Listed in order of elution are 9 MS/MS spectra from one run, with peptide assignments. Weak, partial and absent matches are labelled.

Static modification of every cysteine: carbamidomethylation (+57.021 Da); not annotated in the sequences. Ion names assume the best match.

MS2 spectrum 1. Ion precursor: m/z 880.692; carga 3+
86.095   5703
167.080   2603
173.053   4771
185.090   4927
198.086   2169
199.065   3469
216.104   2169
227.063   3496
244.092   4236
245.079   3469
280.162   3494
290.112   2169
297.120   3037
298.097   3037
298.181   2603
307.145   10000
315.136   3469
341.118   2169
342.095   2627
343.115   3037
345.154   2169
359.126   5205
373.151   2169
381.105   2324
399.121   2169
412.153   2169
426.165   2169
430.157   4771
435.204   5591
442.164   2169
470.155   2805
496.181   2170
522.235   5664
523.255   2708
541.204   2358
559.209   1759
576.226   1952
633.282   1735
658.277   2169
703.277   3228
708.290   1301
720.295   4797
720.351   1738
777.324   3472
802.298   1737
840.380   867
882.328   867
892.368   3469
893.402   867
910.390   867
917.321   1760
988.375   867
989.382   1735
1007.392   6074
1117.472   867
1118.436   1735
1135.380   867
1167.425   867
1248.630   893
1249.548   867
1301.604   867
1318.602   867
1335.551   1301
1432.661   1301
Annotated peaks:
| m/z | ion |
|---|---|
| 86.095 | imm(L/I) |
| 173.053 | b2 |
| 216.104 | a3 |
| 244.092 | b3 |
| 290.112 | y2-NH3 |
| 307.145 | y2 |
| 315.136 | int(DAQ) |
| 359.126 | int(QDD) |
| 373.151 | b4 |
| 426.165 | y8-NH3++ |
| 430.157 | int(DAQD) |
| 435.204 | y4 |
| 470.155 | b5-H2O |
| 522.235 | y5 |
| 541.204 | b6-H2O |
| 559.209 | b6 |
| 633.282 | y6-H2O |
| 802.298 | b8 |
| 917.321 | b9 |
| 1301.604 | b13 |
Rank 1: DGAEDAQDDLALSIQDDGCESGACK [90%]
Monoisotopic mass: 2639.0599 Da; Backbone bonds with an ion: 10 of 24; Order taken from the database: D1-G2, D5-A6, Q7-D8, L10-S13, I14-E20, G22-A23, C24-K25

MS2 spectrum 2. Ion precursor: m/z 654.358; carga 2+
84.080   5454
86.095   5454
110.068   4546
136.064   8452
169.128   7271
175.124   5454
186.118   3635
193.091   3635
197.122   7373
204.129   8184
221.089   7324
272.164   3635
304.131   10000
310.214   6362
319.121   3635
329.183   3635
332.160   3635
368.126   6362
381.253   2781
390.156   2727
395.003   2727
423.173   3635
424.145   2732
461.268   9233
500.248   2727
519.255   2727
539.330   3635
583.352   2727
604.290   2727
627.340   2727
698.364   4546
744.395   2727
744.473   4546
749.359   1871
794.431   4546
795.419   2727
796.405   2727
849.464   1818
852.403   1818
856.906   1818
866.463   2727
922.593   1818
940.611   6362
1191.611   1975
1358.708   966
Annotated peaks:
| m/z | ion |
|---|---|
| 84.080 | imm(K-NH3) |
| 86.095 | imm(L/I) |
| 186.118 | y2-H2O |
| 193.091 | a2 |
| 204.129 | y2 |
| 221.089 | b2 |
| 272.164 | y6-NH3++ |
| 304.131 | b3-CH4SO |
| 310.214 | int(PVL) |
| 329.183 | int(AVTG) |
| 368.126 | b3 |
| 381.253 | int(PVLA) |
| 461.268 | y5 |
| 500.248 | b5-CH4SO |
| 744.473 | y8 |
| 922.593 | y10-H2O |
| 940.611 | y10 |
Rank 1: YGM[+15.9949]PVLAVTGVGK [90%]
Monoisotopic mass: 1306.6955 Da; Backbone bonds with an ion: 5 of 12; Order taken from the database: Y1-G2, P4-V5, L6-V8, T9-V11, G12-K13

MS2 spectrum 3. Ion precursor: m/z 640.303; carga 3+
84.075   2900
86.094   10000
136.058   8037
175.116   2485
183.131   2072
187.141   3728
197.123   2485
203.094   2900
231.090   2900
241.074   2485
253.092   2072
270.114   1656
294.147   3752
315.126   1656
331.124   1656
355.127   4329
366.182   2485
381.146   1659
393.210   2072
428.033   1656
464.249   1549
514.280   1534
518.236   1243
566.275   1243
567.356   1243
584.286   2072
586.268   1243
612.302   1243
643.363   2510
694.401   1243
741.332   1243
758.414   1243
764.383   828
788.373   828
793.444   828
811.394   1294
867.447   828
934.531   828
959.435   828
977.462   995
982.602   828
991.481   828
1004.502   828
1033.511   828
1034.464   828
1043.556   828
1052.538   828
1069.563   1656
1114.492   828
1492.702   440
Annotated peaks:
| m/z | ion |
|---|---|
| 86.094 | imm(L/I) |
| 187.141 | a2 |
| 197.123 | b2-H2O |
| 294.147 | y2 |
| 366.182 | int(DHL) |
| 393.210 | y3 |
| 643.363 | y5 |
| 694.401 | y6-CH4SO |
| 741.332 | y6-NH3 |
| 758.414 | y6 |
| 788.373 | y13++ |
| 1004.502 | y8 |
Rank 1: ITEQDAQEM[+15.9949]VDHLVM[+15.9949]K [90%]
Monoisotopic mass: 1917.8812 Da; Backbone bonds with an ion: 6 of 15; Order taken from the database: I1-E3, Q4-E8, M9-V10, H12-L13, M15-K16

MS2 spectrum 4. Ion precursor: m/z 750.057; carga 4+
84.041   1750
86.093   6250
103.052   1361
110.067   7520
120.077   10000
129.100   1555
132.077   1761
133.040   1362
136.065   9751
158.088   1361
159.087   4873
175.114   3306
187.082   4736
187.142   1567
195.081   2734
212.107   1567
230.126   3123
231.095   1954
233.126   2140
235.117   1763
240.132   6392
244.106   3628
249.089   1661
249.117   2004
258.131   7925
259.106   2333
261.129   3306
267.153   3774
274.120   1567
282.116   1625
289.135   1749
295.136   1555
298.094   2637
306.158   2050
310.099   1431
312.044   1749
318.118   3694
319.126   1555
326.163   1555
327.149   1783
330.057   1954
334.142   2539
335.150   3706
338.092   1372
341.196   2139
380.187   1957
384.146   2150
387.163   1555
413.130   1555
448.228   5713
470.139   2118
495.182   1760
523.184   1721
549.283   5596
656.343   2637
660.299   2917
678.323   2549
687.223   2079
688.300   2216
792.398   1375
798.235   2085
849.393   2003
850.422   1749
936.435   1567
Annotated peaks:
| m/z | ion |
|---|---|
| 133.040 | imm(C(cam)) |
| 158.088 | y1-NH3 |
| 175.114 | y1 |
| 240.132 | b3-H2O |
| 259.106 | int(NSG) |
| 318.118 | y2-NH3 |
| 319.126 | y2-NH3 isotope |
| 334.142 | int(FEG) |
| 335.150 | y2 |
| 413.130 | int(HCD) |
| 448.228 | y3 |
| 470.139 | int(GHCD) |
| 549.283 | y4 |
| 660.299 | y5-H2O |
| 678.323 | y5 |
| 792.398 | y6 |
| 849.393 | y7 |
| 936.435 | y8 |
Rank 1: ASVAWFFEGCGHCDYCNSGNETLCR [90%]
Monoisotopic mass: 2996.1735 Da; Backbone bonds with an ion: 8 of 24; Order taken from the database: A1-N17

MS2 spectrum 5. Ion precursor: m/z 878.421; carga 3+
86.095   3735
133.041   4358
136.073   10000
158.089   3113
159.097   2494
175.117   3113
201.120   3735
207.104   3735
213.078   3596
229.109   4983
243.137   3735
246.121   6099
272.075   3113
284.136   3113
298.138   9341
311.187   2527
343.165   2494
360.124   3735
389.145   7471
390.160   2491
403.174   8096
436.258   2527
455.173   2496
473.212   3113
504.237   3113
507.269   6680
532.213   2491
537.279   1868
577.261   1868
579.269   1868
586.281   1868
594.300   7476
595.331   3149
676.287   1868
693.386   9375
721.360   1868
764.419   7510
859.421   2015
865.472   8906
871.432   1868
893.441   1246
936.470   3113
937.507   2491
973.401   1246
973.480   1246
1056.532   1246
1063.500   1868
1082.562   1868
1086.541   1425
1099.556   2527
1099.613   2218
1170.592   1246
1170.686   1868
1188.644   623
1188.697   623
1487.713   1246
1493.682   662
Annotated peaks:
| m/z | ion |
|---|---|
| 86.095 | imm(L/I) |
| 133.041 | imm(C(cam)) |
| 136.073 | imm(Y) |
| 158.089 | y1-NH3 |
| 175.117 | y1 |
| 201.120 | a2 |
| 229.109 | b2 |
| 243.137 | int(LE) |
| 343.165 | int(LDN) |
| 389.145 | b3 |
| 507.269 | y4 |
| 532.213 | int(ECLE) |
| 577.261 | y5-NH3 |
| 594.300 | y5 |
| 693.386 | y6 |
| 764.419 | y7 |
| 859.421 | b7 |
| 865.472 | y8 |
| 936.470 | y9 |
| 973.401 | b8 |
| 1082.562 | y10-NH3 |
| 1086.541 | b9 |
| 1099.556 | y10 |
| 1170.592 | y11 |
Rank 1: VECLELDNLM[+15.9949]ETAYATAVSANFR [99%]
Monoisotopic mass: 2632.2149 Da; Backbone bonds with an ion: 14 of 22; Order taken from the database: V1-E2, L4-D7, M10-T12, A20-F22

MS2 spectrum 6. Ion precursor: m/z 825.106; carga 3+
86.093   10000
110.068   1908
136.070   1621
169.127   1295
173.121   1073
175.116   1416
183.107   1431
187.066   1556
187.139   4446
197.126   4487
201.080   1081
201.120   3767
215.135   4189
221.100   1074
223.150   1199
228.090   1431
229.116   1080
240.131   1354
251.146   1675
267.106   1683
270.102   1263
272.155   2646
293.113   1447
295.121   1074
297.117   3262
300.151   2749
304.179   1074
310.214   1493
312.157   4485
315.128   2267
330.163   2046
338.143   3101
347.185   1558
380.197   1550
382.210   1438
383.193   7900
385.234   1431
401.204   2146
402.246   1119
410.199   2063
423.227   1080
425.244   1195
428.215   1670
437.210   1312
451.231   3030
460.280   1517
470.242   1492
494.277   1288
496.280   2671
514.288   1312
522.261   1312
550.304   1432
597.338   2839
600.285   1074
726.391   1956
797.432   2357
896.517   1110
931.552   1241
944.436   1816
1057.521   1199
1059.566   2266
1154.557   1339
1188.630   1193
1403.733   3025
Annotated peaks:
| m/z | ion |
|---|---|
| 330.163 | y3-NH3 |
| 347.185 | y3 |
| 460.280 | y4 |
| 597.338 | y5 |
| 726.391 | y6 |
| 797.432 | y7 |
| 896.517 | y8 |
| 1059.566 | y9 |
| 1188.630 | y10 |
| 1403.733 | y13 |
Rank 1: [+42.0106]-AAITLISGSTLGSAEYVAEHLAEK [90%]
Monoisotopic mass: 2472.2748 Da; Backbone bonds with an ion: 9 of 23; Order taken from the database: A1-L11, G12-A14, A22-K24

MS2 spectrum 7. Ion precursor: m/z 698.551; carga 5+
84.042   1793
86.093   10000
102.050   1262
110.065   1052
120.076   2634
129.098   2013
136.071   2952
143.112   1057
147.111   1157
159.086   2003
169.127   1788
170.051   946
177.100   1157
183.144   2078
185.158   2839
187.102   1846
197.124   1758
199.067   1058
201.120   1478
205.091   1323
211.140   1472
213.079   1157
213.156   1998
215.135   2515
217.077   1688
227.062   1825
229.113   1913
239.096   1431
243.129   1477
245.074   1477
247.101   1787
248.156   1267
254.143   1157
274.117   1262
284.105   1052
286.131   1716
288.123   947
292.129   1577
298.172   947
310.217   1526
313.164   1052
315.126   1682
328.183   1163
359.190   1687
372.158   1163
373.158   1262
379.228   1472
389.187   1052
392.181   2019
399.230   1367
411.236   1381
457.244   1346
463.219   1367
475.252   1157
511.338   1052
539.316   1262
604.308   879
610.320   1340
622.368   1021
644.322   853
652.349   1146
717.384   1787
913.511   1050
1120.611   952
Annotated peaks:
| m/z | ion |
|---|---|
| 84.042 | imm(E-H2O) |
| 86.093 | a1 |
| 147.111 | y1 |
| 185.158 | a2 |
| 213.156 | b2 |
| 229.113 | y5-H2O++ |
| 328.183 | b3 |
| 359.190 | y7++ |
| 457.244 | y9++ |
| 475.252 | y5 |
| 604.308 | y6 |
| 717.384 | y7 |
| 913.511 | y9 |
Rank 1: LVDVAQDLVVTEDDCGTLEGITMTPVIEGGDVK [60%]; else something else [40%]

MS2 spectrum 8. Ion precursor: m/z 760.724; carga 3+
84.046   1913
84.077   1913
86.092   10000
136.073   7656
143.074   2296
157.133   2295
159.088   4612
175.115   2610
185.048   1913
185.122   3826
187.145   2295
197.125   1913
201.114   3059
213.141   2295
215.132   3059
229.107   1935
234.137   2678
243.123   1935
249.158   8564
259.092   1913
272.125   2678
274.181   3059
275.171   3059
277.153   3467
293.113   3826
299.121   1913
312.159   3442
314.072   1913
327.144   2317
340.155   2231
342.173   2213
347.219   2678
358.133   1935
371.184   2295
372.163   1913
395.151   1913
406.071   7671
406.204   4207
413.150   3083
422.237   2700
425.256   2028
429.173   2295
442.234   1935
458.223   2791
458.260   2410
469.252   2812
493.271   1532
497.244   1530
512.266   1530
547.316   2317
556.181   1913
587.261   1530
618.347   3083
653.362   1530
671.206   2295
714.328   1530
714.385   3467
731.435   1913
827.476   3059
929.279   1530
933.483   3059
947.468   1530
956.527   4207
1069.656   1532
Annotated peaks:
| m/z | ion |
|---|---|
| 84.046 | imm(E-H2O) |
| 136.073 | imm(Y) |
| 234.137 | y2 |
| 249.158 | a2 |
| 272.125 | int(AAE) |
| 277.153 | b2 |
| 347.219 | y3 |
| 358.133 | int(AGDN) |
| 372.163 | int(NAW) |
| 406.204 | b3 |
| 458.260 | y4-H2O |
| 547.316 | y5 |
| 618.347 | y6 |
| 714.385 | y7-NH3 |
| 731.435 | y7 |
| 933.483 | y9 |
| 947.468 | b9 |
Rank 1: IYELAGDNAWTLSDLAAELSK [90%]
Monoisotopic mass: 2279.1321 Da; Backbone bonds with an ion: 9 of 20; Order taken from the database: I1-Y2, L4-A9, W10-L12, S13-D14, A17-E18, S20-K21

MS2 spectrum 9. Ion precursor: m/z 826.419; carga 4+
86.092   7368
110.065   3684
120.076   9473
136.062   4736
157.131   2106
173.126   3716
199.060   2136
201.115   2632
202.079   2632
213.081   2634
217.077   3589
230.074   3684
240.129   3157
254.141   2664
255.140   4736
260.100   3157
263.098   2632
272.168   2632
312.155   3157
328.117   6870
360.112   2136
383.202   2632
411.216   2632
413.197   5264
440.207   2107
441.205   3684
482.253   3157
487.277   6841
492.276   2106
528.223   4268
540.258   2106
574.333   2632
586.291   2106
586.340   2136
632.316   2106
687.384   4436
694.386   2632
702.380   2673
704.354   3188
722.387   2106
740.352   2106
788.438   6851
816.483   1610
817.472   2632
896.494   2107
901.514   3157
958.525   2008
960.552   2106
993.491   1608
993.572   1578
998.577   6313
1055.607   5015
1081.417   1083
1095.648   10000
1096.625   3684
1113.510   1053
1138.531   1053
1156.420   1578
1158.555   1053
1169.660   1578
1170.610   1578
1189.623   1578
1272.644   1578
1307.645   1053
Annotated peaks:
| m/z | ion |
|---|---|
| 255.140 | y2-NH3 |
| 272.168 | y2 |
| 312.155 | b3 |
| 328.117 | int(PDD) |
| 383.202 | y3-NH3 |
| 441.205 | int(PDDL) |
| 487.277 | y4 |
| 540.258 | b5 |
| 586.340 | y5 |
| 687.384 | y6 |
| 722.387 | b7-H2O |
| 788.438 | y7 |
| 896.494 | b9 |
| 901.514 | y8 |
| 998.577 | y9 |
| 1095.648 | y10 |
| 1158.555 | b11 |
| 1272.644 | b12 |
Rank 1: VPDDLSIVGFDNIALSEFCDPPLTTVSQPR [90%]
Monoisotopic mass: 3301.6177 Da; Backbone bonds with an ion: 13 of 29; Order taken from the database: V1-D3, D4-L5, S6-G9, F10-D11, I13-D20, S27-Q28, P29-R30

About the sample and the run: The peptides come from proteins digested with trypsin.